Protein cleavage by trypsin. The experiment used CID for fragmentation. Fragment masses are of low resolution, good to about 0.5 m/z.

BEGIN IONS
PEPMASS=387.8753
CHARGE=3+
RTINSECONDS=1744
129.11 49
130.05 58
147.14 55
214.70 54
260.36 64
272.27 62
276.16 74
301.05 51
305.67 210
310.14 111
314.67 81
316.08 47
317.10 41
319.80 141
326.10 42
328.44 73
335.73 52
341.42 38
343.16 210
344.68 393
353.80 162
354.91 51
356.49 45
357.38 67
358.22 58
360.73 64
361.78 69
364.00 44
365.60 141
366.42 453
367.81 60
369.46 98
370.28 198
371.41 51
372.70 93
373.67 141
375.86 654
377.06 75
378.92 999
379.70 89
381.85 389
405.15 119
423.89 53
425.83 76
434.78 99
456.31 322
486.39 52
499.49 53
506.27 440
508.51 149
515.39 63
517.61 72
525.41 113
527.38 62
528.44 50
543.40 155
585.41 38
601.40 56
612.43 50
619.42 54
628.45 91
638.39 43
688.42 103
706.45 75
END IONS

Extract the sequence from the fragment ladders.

The precursor sits at m/z 387.8753 with charge 3+, so the neutral mass is 1160.604 Da.

Take water plus a proton (19.018) as the start and read the y series from the C-terminus:
y1 147.14: +128.12 = K/Q
y2 276.16: +129.02 = E
y3 405.15: +128.99 = E
y4 506.27: +101.12 = T
y5 619.42: +113.15 = L/I
y6 706.45: +87.03 = S
The whole peptide (MH+) lies 455.16 above the last y ion, matching residues left unassigned

b ions: N-terminus first, starting mass one proton (1.007):
b? 343.16: +342.15 = perhaps R + W (order unknown)
b? 456.31: +113.15 = L/I
b? 543.40: +87.09 = S

Together the steps give [gap 342.15]LSLTEE(K/Q), with each open stretch written as its mass. L = Leu or Ile.

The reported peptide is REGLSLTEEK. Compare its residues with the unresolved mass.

The gap of 342.15 is REG, calculated 342.165.
Peptide mass: 1160.604 Da (calculated).

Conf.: 0.99
Ion assignments: [(147.14, "y1"), (276.16, "y2"), (405.15, "y3"), (506.27, "y4"), (619.42, "y5"), (310.14, "y5++"), (706.45, "y6"), (353.80, "y6++"), (343.16, "b3"), (456.31, "b4"), (543.40, "b5"), (272.27, "b5++"), (508.51, "b9++"), (344.68, "y6-H2O++"), (638.39, "b6-H2O"), (319.80, "b6-H2O++"), (370.28, "b7-H2O++"), (434.78, "b8-H2O++"), (381.85, "p-H2O+++")]